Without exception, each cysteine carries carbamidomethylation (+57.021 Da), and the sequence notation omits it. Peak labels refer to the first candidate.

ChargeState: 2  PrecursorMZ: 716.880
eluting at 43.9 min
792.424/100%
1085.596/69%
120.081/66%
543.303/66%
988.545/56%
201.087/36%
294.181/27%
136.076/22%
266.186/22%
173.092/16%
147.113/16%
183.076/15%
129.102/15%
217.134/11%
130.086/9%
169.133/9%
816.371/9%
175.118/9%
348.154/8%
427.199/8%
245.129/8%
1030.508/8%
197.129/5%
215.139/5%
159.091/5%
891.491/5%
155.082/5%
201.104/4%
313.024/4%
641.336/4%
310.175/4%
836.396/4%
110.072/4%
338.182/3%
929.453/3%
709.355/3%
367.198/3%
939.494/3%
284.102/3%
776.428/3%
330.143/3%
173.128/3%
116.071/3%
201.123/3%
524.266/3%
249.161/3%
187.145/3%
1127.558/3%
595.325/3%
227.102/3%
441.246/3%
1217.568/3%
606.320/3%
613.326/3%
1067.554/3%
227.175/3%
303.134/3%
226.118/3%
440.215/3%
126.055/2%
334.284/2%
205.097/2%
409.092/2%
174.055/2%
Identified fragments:
y1: 147.11
y2: 310.18
y3: 367.20
y7: 792.42
y8: 891.49
y9: 988.55
y10: 1085.60
y10^2: 543.30
b2: 201.09
b3: 348.15
b6: 641.34
y1-H2O: 129.10
y1-NH3: 130.09
b2-H2O: 183.08
b3-H2O: 330.14
b4-H2O: 427.20
a2: 173.09
int. PV-CO: 169.13
int. SL-CO: 173.13
int. PV: 197.13
int. SL: 201.12
int. FP-CO: 217.13
int. PQ: 226.12
int. FP: 245.13
int. PPV: 294.18
int. FPPV: 441.25
int. PPVPQS: 606.32
F immonium: 120.08
Y immonium: 136.08
Assignment: EAFPPVPQSLGYK 99%
Mods: none
Calculated mass: 1431.7398 Da
Explained intensity: 81%
Bonds covered: 8 of 12
From protein: Calpain-1 catalytic subunit (CAPN1, P07384)
Protein positions: 59-71
Taxon: Homo sapiens
Precursor neutral mass: 1431.745 Da

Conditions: Origin (species): Homo sapiens. Fragmentation | HCD.